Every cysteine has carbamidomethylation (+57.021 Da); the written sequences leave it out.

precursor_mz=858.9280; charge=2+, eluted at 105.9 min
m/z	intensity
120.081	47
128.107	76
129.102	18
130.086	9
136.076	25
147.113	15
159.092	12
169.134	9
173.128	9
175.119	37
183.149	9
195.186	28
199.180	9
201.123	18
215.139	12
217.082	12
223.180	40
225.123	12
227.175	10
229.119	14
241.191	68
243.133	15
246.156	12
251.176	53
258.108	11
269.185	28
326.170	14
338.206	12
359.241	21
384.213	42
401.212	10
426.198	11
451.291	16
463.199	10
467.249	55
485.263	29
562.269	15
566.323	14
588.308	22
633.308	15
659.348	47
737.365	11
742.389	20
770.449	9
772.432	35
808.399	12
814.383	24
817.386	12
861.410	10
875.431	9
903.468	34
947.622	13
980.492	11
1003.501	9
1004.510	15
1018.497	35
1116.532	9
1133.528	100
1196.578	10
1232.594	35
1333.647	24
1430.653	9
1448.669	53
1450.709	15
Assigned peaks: 175.12: y1, 246.16: y2, 359.24: y3, 588.31: y5, 659.35: y6, 772.43: y7, 903.47: y8, 1018.50: y9, 1133.53: y10, 1232.59: y11, 1333.65: y12, 1448.67: y13, 269.19: b2, 384.21: b3, 485.26: b4, 814.38: b7, 1430.65: y13-H2O, 251.18: b2-H2O, 467.25: b4-H2O, 566.32: b5-H2O, 128.11: a1, 241.19: a2, 173.13: int. TV-CO, 201.12: int. TV, 217.08: int. DT, 229.12: int. LD
Top hit: [+42.0106]-LLDTVDDMLANDIAR - highly likely, 85%; something else - less likely, 15%
Explained intensity: 62% | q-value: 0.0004 | Source protein: EH domain-containing protein 1 (Ehd1, Q9WVK4) | Location: 378-392

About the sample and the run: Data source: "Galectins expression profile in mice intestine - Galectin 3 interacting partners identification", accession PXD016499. Sample source (organism): Mus musculus. Experimental condition: strain: C57BL/6; material: jejunum enterocytes. Peptides were generated by digestion with trypsin. Peptides were fragmented with HCD.